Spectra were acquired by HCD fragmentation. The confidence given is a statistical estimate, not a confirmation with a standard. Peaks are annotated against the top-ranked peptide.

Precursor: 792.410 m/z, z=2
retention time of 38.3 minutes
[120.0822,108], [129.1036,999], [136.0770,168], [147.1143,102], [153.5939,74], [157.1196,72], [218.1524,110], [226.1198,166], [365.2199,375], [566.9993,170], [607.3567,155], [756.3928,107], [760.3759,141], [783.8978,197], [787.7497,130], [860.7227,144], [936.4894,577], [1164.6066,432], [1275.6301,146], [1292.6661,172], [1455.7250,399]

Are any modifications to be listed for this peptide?
No modifications to list.

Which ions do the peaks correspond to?
120.0822 immonium F | 129.1036 y1-H2O | 136.0770 immonium Y | 147.1143 y1 | 218.1524 y2 | 365.2199 y3 | 607.3567 y5 | 783.8978 precursor-NH3^2+ | 936.4894 y8 | 1164.6066 y10 | 1275.6301 y11-NH3 | 1292.6661 y11 | 1455.7250 y12

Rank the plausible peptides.
#1 KYQEVTNNLEFAK | near certain